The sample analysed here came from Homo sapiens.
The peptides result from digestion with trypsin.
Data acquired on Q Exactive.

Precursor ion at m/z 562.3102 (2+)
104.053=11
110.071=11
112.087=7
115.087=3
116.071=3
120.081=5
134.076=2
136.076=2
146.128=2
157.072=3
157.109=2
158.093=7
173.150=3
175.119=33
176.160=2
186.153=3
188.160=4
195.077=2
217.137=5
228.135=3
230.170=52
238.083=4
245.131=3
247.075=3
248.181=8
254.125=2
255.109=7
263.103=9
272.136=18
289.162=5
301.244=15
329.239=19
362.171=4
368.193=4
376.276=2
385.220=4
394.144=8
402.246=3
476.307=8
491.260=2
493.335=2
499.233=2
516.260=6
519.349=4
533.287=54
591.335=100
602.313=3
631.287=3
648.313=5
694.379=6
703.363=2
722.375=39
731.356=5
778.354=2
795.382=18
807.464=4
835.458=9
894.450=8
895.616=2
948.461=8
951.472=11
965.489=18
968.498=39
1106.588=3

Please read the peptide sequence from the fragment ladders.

The precursor appears at m/z 562.3102 with charge 2+; its neutral mass is 1122.606 Da.

From a start of water plus a proton (19.018), the y ions read from the C-terminal end:
y1 175.119: +156.101 = R
y2 289.162: +114.043 = N
y3 402.246: +113.084 = L/I
y4 533.287: +131.041 = M
y5 648.313: +115.026 = D
y6 795.382: +147.069 = F
Delta mass, final y ion to intact peptide (MH+): 328.23 = V with the terminal +229.16

b ladder (N-terminus first), start = proton (1.007):
b1 329.239: +328.232 = V with the terminal +229.16
b2 476.307: +147.068 = F
b3 591.335: +115.028 = D
b4 722.375: +131.040 = M
b5 835.458: +113.083 = L/I
Delta mass, final b ion to full peptide (MH+ minus water): 270.14 = tentatively N + R, order unknown

The matching sequence is (tmt)-VFDMLNR, which has a calculated mass of 1122.606 Da. Note that the steps do not separate L from I.

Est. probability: 99%
What each peak is: 175.119: y1, 289.162: y2, 402.246: y3, 533.287: y4, 648.313: y5, 795.382: y6, 329.239: b1, 476.307: b2, 591.335: b3, 722.375: b4, 835.458: b5, 157.109: y1-H2O, 158.093: y1-NH3, 272.136: y2-NH3, 385.220: y3-NH3, 516.260: y4-NH3, 631.287: y5-NH3, 778.354: y6-NH3, 301.244: a1, 694.379: a4, 807.464: a5, 217.137: int. ML-CO, 228.135: int. LN, 245.131: int. ML, 247.075: int. DM, 263.103: int. FD, 394.144: int. FDM, 104.053: imm(M), 112.087: imm(R-NH3), 120.081: imm(F), 230.170: whole tag